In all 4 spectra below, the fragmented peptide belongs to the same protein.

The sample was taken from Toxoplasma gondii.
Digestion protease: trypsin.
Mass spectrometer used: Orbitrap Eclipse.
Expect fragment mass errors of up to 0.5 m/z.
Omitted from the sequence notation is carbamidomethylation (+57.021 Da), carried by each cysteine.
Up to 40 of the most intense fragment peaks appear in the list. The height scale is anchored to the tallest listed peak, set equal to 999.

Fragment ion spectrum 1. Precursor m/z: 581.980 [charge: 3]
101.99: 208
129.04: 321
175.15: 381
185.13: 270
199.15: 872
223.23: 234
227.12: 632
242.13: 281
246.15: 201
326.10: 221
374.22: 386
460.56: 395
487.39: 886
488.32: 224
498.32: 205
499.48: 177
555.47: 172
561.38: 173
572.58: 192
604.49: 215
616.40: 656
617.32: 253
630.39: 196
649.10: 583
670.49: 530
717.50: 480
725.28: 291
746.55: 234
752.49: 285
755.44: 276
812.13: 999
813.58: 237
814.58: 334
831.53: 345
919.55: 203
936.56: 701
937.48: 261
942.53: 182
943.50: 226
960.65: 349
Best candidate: LLLQTSQENTELQAR
Assignment confidence: very high
Peak assignments: 175.15 -> y1; 199.15 -> a2; 227.12 -> b2; 246.15 -> y2; 374.22 -> y3; 487.39 -> y4; 488.32 -> y4 isotope; 616.40 -> y5; 617.32 -> y5 isotope; 717.50 -> y6; 831.53 -> y7; 942.53 -> y8-H2O; 943.50 -> y8-NH3; 960.65 -> y8

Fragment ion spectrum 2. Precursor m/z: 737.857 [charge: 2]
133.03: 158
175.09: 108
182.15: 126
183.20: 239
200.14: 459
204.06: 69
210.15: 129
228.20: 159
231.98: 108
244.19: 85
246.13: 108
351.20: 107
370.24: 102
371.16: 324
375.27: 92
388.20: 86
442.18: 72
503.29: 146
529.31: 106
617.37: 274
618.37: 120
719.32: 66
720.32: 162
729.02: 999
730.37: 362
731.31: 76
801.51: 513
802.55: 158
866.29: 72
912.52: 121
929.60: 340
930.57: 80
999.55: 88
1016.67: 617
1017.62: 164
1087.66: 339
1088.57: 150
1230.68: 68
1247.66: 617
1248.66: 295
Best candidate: QVCASQALNQEAR
Assignment confidence: very high
Peak assignments: 175.09 -> y1; 200.14 -> a2; 210.15 -> b2-H2O; 228.20 -> b2; 246.13 -> y2; 370.24 -> b3-H2O; 371.16 -> b3-NH3; 375.27 -> y3; 388.20 -> b3; 442.18 -> b4-NH3; 503.29 -> y4; 529.31 -> b5-NH3; 617.37 -> y5; 618.37 -> y5 isotope; 729.02 -> precursor-H2O^2+; 730.37 -> y6; 731.31 -> y6 isotope; 801.51 -> y7; 802.55 -> y7 isotope; 912.52 -> y8-NH3; 929.60 -> y8; 930.57 -> y8 isotope; 999.55 -> y9-NH3; 1016.67 -> y9; 1017.62 -> y9 isotope; 1087.66 -> y10; 1088.57 -> y10 isotope; 1230.68 -> y11-NH3; 1247.66 -> y11; 1248.66 -> y11 isotope

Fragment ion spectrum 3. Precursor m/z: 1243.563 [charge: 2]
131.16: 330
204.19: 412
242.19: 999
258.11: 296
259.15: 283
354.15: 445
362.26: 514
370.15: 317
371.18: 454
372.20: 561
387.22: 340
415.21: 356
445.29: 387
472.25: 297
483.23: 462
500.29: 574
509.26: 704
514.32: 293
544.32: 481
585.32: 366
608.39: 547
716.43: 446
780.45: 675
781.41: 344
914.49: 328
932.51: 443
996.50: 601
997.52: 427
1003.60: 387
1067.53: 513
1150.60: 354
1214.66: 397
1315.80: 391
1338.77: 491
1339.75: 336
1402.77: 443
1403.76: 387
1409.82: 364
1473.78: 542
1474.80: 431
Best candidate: LQEELGEDVASTFASEGDVM(+15.99)SAGK
Assignment confidence: very high
Peak assignments: 204.19 -> y2; 242.19 -> b2; 258.11 -> y3-NH3; 362.26 -> y4; 371.18 -> b3; 472.25 -> a4; 483.23 -> b4-NH3; 500.29 -> b4; 509.26 -> y5; 608.39 -> y6; 780.45 -> y8; 781.41 -> y8 isotope; 914.49 -> b8; 996.50 -> y10; 997.52 -> y10 isotope; 1067.53 -> y11; 1214.66 -> y12; 1315.80 -> y13; 1402.77 -> y14; 1403.76 -> y14 isotope; 1473.78 -> y15; 1474.80 -> y15 isotope

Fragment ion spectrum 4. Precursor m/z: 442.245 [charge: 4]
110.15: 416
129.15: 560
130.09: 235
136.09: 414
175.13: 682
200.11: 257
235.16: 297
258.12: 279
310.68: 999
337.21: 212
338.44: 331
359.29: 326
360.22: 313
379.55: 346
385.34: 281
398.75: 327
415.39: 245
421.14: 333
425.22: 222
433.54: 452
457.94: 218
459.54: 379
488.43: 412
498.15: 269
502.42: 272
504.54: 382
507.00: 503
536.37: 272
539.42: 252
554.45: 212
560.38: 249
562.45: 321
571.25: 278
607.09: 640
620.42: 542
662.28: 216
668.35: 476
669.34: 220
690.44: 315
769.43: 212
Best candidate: QLLAQAESEKEHVKR
Assignment confidence: very high
Peak assignments: 110.15 -> imm H; 175.13 -> y1; 337.21 -> b3-H2O; 338.44 -> y8^3+; 385.34 -> y3-NH3; 421.14 -> b8^2+; 507.00 -> y8^2+; 536.37 -> b5-H2O; 539.42 -> y4; 554.45 -> b5; 571.25 -> y9^2+; 607.09 -> y10^2+; 668.35 -> y5; 669.34 -> y5 isotope

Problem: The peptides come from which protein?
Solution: Uncharacterized protein (TGME49_223750, S8EU13).

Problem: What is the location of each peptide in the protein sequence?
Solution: QVCASQALNQEAR (85-97), LLLQTSQENTELQAR (110-124), QLLAQAESEKEHVKR (331-345), LQEELGEDVASTFASEGDVMSAGK (487-510).

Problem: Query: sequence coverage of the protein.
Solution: 67 of its 681 residues (10%).